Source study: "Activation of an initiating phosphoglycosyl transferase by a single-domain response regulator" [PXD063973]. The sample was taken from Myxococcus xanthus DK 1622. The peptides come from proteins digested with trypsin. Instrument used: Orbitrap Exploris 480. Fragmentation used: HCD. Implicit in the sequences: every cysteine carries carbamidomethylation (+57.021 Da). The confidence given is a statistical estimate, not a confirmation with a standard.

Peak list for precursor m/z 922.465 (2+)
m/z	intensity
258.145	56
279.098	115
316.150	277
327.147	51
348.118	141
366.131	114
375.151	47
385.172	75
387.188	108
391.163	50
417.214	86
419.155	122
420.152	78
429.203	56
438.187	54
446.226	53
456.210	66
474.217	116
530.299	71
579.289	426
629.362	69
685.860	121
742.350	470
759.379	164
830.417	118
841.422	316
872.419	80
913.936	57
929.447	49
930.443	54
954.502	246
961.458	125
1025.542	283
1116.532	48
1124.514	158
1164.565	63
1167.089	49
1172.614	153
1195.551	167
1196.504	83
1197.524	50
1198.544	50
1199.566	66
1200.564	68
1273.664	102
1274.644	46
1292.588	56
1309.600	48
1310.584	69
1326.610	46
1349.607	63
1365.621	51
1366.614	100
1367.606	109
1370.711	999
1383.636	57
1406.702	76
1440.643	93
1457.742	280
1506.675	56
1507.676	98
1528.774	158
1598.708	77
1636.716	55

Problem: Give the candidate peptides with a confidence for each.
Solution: SEVASPTFAIVYPYSGR - 99%

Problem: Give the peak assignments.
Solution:
1370.711 → y12
742.350 → y6
579.289 → y5
841.422 → y7
1025.542 → y9
1457.742 → y13
316.150 → b3
954.502 → y8
1528.774 → y14
1172.614 → y10
685.860 → y12²⁺
474.217 → b5
387.188 → b4
1273.664 → y11
417.214 → internal-PTFA
872.419 → b9-H2O
530.299 → internal-PTFAI
629.362 → internal-PTFAIV
456.210 → b5-H2O
258.145 → internal-VAS
446.226 → a5